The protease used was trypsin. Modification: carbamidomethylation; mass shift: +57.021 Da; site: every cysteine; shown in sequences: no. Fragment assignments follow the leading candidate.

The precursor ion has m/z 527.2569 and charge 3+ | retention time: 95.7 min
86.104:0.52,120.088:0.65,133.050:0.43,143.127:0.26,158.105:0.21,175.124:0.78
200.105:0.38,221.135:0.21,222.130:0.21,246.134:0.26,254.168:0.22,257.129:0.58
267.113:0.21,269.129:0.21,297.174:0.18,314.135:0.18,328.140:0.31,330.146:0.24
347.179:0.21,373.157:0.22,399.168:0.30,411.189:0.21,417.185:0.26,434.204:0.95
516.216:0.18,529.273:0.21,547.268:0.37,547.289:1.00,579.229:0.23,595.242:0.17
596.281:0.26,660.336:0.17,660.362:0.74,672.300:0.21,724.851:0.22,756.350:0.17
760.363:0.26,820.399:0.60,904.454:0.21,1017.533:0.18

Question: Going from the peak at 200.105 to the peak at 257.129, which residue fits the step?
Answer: The spacing of 57.024 matches glycine (G), whose residue mass is 57.021.

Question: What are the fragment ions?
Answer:
| m/z | ion |
|---|---|
| 175.124 | y1 |
| 347.179 | y3 |
| 434.204 | y4 |
| 547.289 | y5 |
| 660.362 | y6 |
| 820.399 | y7 |
| 200.105 | b2 |
| 257.129 | b3 |
| 760.363 | b7 |
| 330.146 | y3-NH3 |
| 417.185 | y4-NH3 |
| 529.273 | y5-H2O |
| 596.281 | b6-NH3 |

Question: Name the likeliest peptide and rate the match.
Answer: AQGIENFCILSGDR
Reliability: 99%

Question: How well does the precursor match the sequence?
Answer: Error +1.8 ppm vs. calculated m/z 527.2560.

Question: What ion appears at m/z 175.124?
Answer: m/z 175.124 corresponds to y1, i.e. the last residue (R), charge 1+.

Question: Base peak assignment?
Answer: Peak at m/z 547.289, assigned y5: the last 5 residues (LSGDR), charge 1+.

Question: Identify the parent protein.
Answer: Cadmium, zinc and cobalt-transporting ATPase (cadA, Q9ZL53, Helicobacter pylori), residues 526 to 539.